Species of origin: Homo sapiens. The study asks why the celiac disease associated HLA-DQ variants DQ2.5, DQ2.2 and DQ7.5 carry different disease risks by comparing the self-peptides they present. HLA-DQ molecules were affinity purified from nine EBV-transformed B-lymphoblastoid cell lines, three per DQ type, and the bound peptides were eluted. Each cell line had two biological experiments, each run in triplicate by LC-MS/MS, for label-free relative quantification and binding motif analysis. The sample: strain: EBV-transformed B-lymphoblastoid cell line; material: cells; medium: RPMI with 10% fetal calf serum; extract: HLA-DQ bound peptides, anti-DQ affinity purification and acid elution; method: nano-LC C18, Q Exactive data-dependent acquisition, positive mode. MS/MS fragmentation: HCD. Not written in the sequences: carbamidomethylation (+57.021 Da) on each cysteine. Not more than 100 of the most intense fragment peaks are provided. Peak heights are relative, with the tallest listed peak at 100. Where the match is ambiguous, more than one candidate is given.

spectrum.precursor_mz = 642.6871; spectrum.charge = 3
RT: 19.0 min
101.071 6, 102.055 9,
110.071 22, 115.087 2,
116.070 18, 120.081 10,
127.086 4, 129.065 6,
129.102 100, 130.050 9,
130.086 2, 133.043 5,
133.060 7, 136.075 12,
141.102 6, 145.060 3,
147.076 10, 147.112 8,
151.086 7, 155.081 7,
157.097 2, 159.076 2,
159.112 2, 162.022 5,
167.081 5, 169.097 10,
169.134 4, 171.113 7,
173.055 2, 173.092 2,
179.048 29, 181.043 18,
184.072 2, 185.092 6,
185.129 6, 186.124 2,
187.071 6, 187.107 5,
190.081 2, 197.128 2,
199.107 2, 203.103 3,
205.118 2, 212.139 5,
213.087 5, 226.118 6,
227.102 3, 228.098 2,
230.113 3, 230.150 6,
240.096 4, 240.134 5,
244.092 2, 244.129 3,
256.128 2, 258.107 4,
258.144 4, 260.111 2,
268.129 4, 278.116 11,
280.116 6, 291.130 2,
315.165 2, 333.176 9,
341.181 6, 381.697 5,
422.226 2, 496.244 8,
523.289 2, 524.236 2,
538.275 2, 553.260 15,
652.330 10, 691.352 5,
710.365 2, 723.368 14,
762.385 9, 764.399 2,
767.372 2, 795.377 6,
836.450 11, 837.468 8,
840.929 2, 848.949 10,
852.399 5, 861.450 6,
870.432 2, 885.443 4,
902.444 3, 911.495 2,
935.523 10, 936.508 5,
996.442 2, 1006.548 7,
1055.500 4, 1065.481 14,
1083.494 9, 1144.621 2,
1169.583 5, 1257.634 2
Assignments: 102.055 [immonium E]; 110.071 [immonium H]; 129.102 [y1-H2O]; 130.086 [y1-NH3]; 136.075 [immonium Y]; 147.112 [y1]; 212.139 [b2-H2O]; 230.150 [b2]; 258.144 [y2-H2O]; 268.129 [y5-H2O^2]; 315.165 [y3-H2O]; 333.176 [y3]; 341.181 [internal PDK]; 496.244 [y4]; 553.260 [y5]; 652.330 [y6]; 691.352 [internal PDKVNH]; 723.368 [y7]; 836.450 [y8]; 848.949 [y16^2]; 935.523 [y9]; 1006.548 [y10]
Matches:
  KTPDKVNHAVLAVGYGEK (99%)
Mods: none
Theoretical neutral mass: 1925.0371 Da
Error: +1.2 ppm
Intensity explained: 41%
Protein match: Pro-cathepsin H (CTSH, P09668)
Species: Homo sapiens
Observed mass: 1925.039 Da